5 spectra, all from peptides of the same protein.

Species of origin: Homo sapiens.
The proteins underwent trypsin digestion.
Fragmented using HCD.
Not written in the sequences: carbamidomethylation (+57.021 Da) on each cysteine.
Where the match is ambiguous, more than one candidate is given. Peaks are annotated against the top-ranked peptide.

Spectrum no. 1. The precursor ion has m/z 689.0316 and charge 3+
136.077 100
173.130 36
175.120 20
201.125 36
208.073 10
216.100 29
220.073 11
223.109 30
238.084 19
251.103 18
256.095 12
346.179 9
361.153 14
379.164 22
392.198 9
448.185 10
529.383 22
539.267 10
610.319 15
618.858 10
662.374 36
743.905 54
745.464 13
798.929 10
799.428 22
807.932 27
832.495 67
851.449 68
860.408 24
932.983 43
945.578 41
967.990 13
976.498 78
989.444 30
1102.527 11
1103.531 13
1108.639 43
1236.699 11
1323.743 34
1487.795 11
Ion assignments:
  136.077 imm Y
  173.130 a2
  175.120 y1
  201.125 b2
  216.100 int SQ
  223.109 int SY-CO
  251.103 int SY
  346.179 b3-H2O
  361.153 int YSQ-H2O
  379.164 int YSQ
  529.383 y4
  618.858 y10^2
  662.374 y11^2
  743.905 y12^2
  745.464 y6
  798.929 y13-H2O^2
  799.428 y13-NH3^2
  807.932 y13^2
  832.495 y7
  851.449 y14^2
  932.983 y15^2
  945.578 y8
  967.990 y16-NH3^2
  976.498 y16^2
  1108.639 y9
  1236.699 y10
  1323.743 y11
Top hit: ISYSQYSQYLSTDKLIR
Confidence in the match: confident

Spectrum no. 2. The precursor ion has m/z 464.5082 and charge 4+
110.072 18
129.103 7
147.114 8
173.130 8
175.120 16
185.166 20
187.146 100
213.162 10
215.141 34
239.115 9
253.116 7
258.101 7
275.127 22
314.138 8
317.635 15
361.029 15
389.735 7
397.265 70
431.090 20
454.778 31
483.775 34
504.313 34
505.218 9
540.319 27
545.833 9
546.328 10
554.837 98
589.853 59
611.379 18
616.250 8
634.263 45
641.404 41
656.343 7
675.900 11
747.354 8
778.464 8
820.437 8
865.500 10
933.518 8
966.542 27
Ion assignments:
  110.072 imm H
  175.120 y1
  185.166 int LV-CO
  187.146 int IT-CO
  213.162 int LV
  215.141 int IT
  239.115 int HT
  253.116 b4^2
  275.127 b2
  317.635 b5^2
  397.265 y6^2
  454.778 y7^2
  504.313 y8^2
  505.218 b4
  545.833 y9-H2O^2
  546.328 y9-NH3^2
  554.837 y9^2
  611.379 y10^2
  616.250 b5-H2O
  634.263 b5
  675.900 y11^2
  747.354 b6
Top hit: HHTEEITVDHLLVRR
Confidence in the match: confident

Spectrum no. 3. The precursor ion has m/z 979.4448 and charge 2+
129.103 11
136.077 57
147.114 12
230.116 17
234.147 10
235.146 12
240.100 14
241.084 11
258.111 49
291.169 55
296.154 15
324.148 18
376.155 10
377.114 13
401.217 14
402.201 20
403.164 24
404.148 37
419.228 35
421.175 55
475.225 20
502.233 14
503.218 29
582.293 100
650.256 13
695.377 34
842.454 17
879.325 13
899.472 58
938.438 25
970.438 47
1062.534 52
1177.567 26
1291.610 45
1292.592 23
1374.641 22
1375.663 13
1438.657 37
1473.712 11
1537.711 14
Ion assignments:
  129.103 y1-H2O
  136.077 imm Y
  147.114 y1
  230.116 a2
  234.147 y2
  240.100 b2-H2O
  241.084 b2-NH3
  258.111 b2
  291.169 y3
  377.114 int M[Oxidation]ND
  401.217 y4-H2O
  402.201 y4-NH3
  403.164 b3-H2O
  404.148 b3-NH3
  419.228 y4
  421.175 b3
  502.233 b4-H2O
  503.218 b4-NH3
  582.293 y5
  650.256 b5-NH3
  695.377 y6
  842.454 y7
  879.325 b7-NH3
  899.472 y8
  970.438 prec-H2O^2
  1062.534 y9
  1177.567 y10
  1291.610 y11
  1374.641 y12-CH4SO
  1473.712 y13-CH4SO
  1537.711 y13
Top hit: QEYVM[Oxidation]NDYGFIYQGSK
Confidence in the match: confident

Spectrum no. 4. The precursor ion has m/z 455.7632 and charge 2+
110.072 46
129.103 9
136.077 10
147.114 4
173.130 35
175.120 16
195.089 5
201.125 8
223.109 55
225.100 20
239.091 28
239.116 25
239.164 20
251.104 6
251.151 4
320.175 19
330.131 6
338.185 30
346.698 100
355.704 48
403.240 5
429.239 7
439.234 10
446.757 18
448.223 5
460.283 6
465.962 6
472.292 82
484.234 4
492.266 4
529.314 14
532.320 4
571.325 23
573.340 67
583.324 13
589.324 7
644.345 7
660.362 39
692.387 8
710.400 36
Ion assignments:
  110.072 imm H
  173.130 a2
  175.120 y1
  201.125 b2
  239.116 int HT
  251.151 int LH
  320.175 b3-H2O
  338.185 b3
  346.698 y6-H2O^2
  355.704 y6^2
  403.240 y7-H2O^2
  439.234 b4
  446.757 prec-H2O^2
  472.292 y4
  573.340 y5
  692.387 y6-H2O
  710.400 y6
Top hit: SLHTPSLR
Confidence in the match: fairly confident

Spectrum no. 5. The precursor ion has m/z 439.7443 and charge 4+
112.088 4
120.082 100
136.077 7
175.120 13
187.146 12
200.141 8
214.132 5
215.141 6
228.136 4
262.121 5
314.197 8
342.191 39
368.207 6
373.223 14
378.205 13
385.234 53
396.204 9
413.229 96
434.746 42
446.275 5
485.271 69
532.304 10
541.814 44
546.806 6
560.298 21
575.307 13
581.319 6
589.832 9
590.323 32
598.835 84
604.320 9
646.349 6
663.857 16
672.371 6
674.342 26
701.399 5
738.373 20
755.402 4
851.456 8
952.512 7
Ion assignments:
  112.088 imm R-NH3
  120.082 imm F
  136.077 imm Y
  175.120 y1
  187.146 int LT-CO
  200.141 int NL-CO
  214.132 b2
  215.141 int LT
  228.136 int NL
  262.121 int FN
  314.197 a3
  342.191 b3
  378.205 y5^2
  385.234 a4
  396.204 b4-NH3
  413.229 b4
  434.746 y6^2
  485.271 y7^2
  532.304 a5
  541.814 y8^2
  560.298 b5
  575.307 y4-NH3
  589.832 y9-H2O^2
  590.323 y9-NH3^2
  598.835 y9^2
  646.349 a6
  663.857 y10-NH3^2
  672.371 y10^2
  674.342 b6
  738.373 y5-NH3
  755.402 y5
  851.456 y6-NH3
  952.512 y7-NH3
Top hit: RGQAFNLTLYFRNR
Confidence in the match: confident

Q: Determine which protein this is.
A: Protein-glutamine gamma-glutamyltransferase 5 (TGM5, O43548).

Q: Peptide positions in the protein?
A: HHTEEITVDHLLVRR (21-35), RGQAFNLTLYFRNR (35-48), QEYVMNDYGFIYQGSK (158-173), SLHTPSLR (493-500), ISYSQYSQYLSTDKLIR (579-595).

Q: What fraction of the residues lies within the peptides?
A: 69 of 720 residues; coverage 10%.